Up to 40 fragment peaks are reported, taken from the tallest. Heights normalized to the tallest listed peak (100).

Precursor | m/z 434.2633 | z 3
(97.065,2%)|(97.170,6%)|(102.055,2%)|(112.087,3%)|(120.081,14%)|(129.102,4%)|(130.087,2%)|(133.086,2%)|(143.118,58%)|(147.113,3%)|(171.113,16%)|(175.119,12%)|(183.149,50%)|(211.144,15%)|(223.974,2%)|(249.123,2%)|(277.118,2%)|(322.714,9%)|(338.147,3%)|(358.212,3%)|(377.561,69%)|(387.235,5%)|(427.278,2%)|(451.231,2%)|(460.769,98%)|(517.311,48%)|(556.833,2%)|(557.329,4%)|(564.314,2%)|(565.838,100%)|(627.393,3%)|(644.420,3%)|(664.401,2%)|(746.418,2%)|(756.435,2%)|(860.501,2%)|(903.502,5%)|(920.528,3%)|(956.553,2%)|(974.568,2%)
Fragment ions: 102.055: E immonium, 112.087: R-NH3 immonium, 120.081: F immonium, 143.118: a2, 171.113: b2, 175.119: y1, 183.149: internal-PI-CO, 211.144: internal-PI, 249.123: internal-FE-CO, 277.118: internal-FE, 322.714: y5^2, 358.212: internal-PIF, 377.561: y9^3, 387.235: y6^2, 427.278: y3-NH3, 460.769: y7^2, 517.311: y8^2, 556.833: y9-H2O^2, 557.329: y9-NH3^2, 565.838: y9^2, 627.393: y5-NH3, 644.420: y5, 756.435: y6-NH3, 903.502: y7-NH3, 920.528: y7
Plausible peptides:
  AVPIFESLIRR: 99%
PTMs: none
Formula: C60H101N17O15
Monoisotopic mass: 1299.7663 Da
Bond coverage: 6 of 10
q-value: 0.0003
Source protein: N(Alpha)-acetyltransferase 15/16, isoform A (Naa15-16, Q9VWI2)
Taxon: Drosophila melanogaster
Precursor neutral mass: 1299.768 Da

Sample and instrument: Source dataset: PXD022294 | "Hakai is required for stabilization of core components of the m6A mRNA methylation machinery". The sample was taken from Drosophila melanogaster. Experimental condition: strain: S2R+; material: cells; genotype: control knockdown (lacZ dsRNA). Peptides were generated by digestion with trypsin. Fragmentation by HCD; spectra measured on Q Exactive Plus.